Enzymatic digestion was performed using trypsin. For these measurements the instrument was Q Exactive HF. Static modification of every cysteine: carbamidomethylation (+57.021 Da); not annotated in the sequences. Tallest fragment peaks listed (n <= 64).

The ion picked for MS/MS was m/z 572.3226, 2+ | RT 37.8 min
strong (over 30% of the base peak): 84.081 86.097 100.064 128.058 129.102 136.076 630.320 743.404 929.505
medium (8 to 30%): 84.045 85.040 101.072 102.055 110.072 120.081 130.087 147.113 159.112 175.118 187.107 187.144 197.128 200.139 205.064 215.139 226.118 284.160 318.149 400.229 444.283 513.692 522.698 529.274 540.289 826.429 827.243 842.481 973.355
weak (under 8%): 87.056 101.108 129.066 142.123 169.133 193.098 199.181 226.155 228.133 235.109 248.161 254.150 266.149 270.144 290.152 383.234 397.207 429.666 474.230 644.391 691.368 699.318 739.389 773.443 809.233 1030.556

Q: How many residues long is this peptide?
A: It contains 10 residues.

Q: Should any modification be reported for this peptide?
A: None.

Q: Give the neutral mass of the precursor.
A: The value is 1142.631 Da, the product of (m/z − 1.00728) and 2.

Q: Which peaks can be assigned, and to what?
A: 175.118 -> y1 +R; 400.229 -> y3 +PQ; 529.274 -> y4 +E; 630.320 -> y5 +T; 743.404 -> y6 +L; 929.505 -> y8 +SV; 1030.556 -> y9 +T; 215.139 -> b2 +IT; 197.128 -> b2-H2O; 284.160 -> b3-H2O; 187.144 -> a2; 84.045 -> imm. E-H2O; 86.097 -> imm. L/I; 101.072 -> imm. Q; 102.055 -> imm. E

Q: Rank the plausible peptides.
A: ITSVLTEPQR
Chance of being right: 0.99